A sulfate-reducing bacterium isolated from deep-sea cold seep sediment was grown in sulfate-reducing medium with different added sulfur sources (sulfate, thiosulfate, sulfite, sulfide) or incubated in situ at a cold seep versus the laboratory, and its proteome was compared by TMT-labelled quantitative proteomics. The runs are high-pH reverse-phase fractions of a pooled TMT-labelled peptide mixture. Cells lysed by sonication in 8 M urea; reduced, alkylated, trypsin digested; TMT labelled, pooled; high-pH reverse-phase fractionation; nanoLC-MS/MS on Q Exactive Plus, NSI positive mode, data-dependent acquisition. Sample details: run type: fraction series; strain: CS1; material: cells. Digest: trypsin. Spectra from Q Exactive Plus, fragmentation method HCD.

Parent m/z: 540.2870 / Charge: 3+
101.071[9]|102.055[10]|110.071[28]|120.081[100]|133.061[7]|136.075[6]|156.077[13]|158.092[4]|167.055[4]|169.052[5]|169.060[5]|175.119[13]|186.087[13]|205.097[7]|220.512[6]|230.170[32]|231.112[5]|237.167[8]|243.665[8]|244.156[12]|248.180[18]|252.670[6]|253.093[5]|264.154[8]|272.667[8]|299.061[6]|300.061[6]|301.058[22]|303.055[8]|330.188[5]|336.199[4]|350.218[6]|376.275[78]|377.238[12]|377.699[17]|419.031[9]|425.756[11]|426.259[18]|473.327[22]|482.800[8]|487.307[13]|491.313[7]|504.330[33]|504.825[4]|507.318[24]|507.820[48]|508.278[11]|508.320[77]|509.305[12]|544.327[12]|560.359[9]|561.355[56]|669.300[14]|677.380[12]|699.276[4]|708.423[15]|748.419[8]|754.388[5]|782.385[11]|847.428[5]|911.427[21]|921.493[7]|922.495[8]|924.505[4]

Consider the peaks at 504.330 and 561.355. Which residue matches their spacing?
Spacing 57.025 -> glycine (G), residue mass 57.021.

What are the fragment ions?
- y1 +K(+229.16), 376.28
- y2 +Q, 504.33
- y2++, 252.67
- y3 +G, 561.36
- y4 +F, 708.42
- b3 +VLH, 350.22
- b6 +DM(+15.99)G, 669.30
- b7 +L, 782.39
- b8 +E, 911.43
- y2-NH3, 487.31
- y2-NH3++, 244.16
- y3-NH3, 544.33
- y3-NH3++, 272.67
- b8-CH4SO, 847.43
- a7, 754.39
- internal GQ-CO, 158.09
- internal GQ, 186.09
- internal FG, 205.10
- internal HD, 253.09
- Imm-Q, 101.07
- Imm-E, 102.06
- Imm-H, 110.07
- Imm-F, 120.08
- tag ion, 230.17

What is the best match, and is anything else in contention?
1. VLHDM(+15.99)GLEFGQK(+229.16) 99%

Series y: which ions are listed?
y1, y2, y3 and y4.

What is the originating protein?
DNA-directed RNA polymerase subunit alpha (rpoA, A0A6P1ZEJ3), residues 316 to 327.

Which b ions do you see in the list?
b3, b6, b7 and b8.

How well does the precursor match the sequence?
Calculated m/z: 540.2869; error: +0.2 ppm.